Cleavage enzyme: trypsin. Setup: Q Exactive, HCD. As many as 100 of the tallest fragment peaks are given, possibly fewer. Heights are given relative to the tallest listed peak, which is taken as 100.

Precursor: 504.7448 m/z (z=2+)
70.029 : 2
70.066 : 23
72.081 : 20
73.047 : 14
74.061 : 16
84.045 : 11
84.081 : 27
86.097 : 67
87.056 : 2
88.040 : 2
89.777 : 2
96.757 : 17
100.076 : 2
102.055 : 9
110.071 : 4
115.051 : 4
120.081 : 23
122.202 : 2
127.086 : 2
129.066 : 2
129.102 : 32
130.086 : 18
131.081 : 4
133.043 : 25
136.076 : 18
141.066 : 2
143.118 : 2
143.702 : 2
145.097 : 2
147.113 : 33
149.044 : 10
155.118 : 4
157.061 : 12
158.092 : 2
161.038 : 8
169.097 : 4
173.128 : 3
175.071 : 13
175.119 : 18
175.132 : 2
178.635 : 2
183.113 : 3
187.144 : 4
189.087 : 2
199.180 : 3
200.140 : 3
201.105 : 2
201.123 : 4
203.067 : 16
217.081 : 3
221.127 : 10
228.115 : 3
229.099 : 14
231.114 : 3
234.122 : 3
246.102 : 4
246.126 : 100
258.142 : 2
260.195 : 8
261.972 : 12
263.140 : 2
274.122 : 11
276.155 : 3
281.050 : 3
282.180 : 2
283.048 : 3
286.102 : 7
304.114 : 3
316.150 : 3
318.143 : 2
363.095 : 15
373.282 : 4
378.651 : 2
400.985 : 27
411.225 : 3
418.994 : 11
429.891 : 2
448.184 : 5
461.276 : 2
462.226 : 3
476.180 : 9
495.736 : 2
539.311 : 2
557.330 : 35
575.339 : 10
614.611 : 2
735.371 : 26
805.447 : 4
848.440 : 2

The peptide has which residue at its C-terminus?
Lysine [K].

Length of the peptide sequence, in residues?
A total of 8 residues.

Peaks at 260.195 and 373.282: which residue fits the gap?
The interval measures 113.087 and matches leucine or isoleucine (L/I), residue mass 113.084.

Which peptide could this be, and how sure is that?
{"C(+57.02)IC(+57.02)SDLLK": "very strong, 99%"}

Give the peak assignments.
246.126: a2
86.097: imm L/I
557.330: y5-H2O
147.113: y1
129.102: y1-H2O
84.081: imm K-NH3
735.371: y6
133.043: a1
130.086: y1-NH3
363.095: internal C(+57.02)SD
274.122: b2
575.339: y5
476.180: internal IC(+57.02)SD
260.195: y2
373.282: y3
316.150: internal SDL
495.736: parent-H2O++
88.040: imm D

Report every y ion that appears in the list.
y1, y2, y3, y5 and y6.